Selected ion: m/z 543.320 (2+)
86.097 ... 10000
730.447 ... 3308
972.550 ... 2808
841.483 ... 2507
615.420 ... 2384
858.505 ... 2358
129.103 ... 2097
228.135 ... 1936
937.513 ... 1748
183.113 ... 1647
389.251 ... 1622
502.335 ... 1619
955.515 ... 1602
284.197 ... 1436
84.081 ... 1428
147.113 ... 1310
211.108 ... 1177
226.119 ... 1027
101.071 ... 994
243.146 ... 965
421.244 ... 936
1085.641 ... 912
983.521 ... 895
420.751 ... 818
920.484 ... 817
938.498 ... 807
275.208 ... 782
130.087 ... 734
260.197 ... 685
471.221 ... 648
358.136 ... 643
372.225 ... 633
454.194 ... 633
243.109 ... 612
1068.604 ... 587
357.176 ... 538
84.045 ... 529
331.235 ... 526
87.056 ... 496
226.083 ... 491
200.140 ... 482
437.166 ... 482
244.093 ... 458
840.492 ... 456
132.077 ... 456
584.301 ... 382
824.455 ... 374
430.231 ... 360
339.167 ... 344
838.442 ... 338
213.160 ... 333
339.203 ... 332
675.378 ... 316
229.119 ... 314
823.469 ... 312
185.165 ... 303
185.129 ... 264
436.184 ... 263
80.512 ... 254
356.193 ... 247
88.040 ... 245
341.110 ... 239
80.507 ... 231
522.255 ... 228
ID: LNQDLLNKK (confidence 0.99)
Elemental formula: C47H84N14O15
Bond coverage: 8 of 8
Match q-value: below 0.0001
Fragment matches:
  84.045 imm(Q-NH3)
  84.081 imm(K-NH3)
  86.097 imm(L/I)
  87.056 imm(N)
  88.040 imm(D)
  101.071 imm(Q)
  129.103 y1-H2O
  130.087 y1-NH3
  147.113 y1
  200.140 a2
  211.108 b2-NH3
  228.135 b2
  229.119 internal DL
  243.109 internal NQ
  243.146 internal NK
  244.093 internal QD
  275.208 y2
  339.167 b3-NH3
  356.193 b3
  357.176 internal QDL
  358.136 internal NQD
  372.225 y3-NH3
  389.251 y3
  420.751 y7-H2O^2+
  421.244 y7-NH3^2+
  454.194 b4-NH3
  471.221 b4
  502.335 y4
  584.301 b5
  615.420 y5
  730.447 y6
  840.492 y7-H2O
  841.483 y7-NH3
  858.505 y7
  955.515 y8-NH3
  972.550 y8

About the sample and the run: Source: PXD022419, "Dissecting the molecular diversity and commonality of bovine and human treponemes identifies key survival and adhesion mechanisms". The sample: organism: Treponema phagedenis; material: cell pellet. Protease used: trypsin. What were the spectra measured on? Q Exactive.